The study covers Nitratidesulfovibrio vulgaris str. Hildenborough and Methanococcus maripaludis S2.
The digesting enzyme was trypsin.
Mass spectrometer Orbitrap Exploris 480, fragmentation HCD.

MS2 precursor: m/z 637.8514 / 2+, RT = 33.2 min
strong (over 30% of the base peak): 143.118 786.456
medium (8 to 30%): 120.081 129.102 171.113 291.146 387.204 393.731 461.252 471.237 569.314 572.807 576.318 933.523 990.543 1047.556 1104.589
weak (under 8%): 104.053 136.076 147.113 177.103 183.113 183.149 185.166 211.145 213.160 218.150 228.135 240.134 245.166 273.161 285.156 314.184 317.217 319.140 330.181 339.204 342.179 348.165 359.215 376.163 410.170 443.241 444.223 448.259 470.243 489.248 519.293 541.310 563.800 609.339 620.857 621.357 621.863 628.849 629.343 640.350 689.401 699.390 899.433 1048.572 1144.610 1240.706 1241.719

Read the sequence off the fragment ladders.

Given a precursor m/z of 637.8514 and a charge of 2+, the neutral mass equals 1273.688 Da.

Starting from water plus a proton (19.018), the y series reads from the C-terminus:
y1 147.113: +128.095 = K
y2 218.150: +71.037 = A
y3 317.217: +99.067 = V
y4 448.259: +131.042 = M
y5 519.293: +71.034 = A
y6 576.318: +57.025 = G
y7 689.401: +113.083 = L/I
y8 786.456: +97.055 = P
y9 933.523: +147.067 = F
y10 990.543: +57.020 = G
y? 1104.589: +114.046 = a mass that would fit N, or G + G
Step from the final y ion to the whole peptide (MH+): 170.11 = perhaps A + V, or G + L/I (order unknown)

Take a proton (1.007) as the start and read the b series from the N-terminus:
b2 171.113: +170.106 = perhaps A + V, or G + L/I (order unknown)
b3 228.135: +57.022 = G
b4 285.156: +57.021 = G
b5 342.179: +57.023 = G
b6 489.248: +147.069 = F
b8 699.390: +210.142 = perhaps L/I + P (order unknown)

These steps get as far as <170.106>GGGFPLGAMVAK, leaving the gaps open. L stands for leucine or isoleucine, which have the same mass.

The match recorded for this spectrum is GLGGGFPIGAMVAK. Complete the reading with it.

GL accounts for the 170.106 gap (calc. 170.106).
Calculated mass 1273.685 Da; observed 1273.688 Da.

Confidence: almost certain, 99%
Fragment ions:
104.053: immonium M
120.081: immonium F
129.102: y_1-H2O
143.118: a_2
147.113: y_1
171.113: b_2
183.149: int PI-CO
211.145: int PI
218.150: y_2
228.135: b_3
285.156: b_4
314.184: a_5
317.217: y_3
319.140: int GGGF
339.204: int PIGA
342.179: b_5
393.731: y_8 2+
448.259: y_4
461.252: a_6
470.243: int PIGAM
471.237: b_6-H2O
489.248: b_6
519.293: y_5
569.314: int PIGAMV
576.318: y_6
609.339: y_13 2+
628.849: p-H2O 2+
629.343: p-NH3 2+
689.401: y_7
699.390: b_8
786.456: y_8
933.523: y_9
990.543: y_10
1104.589: y_12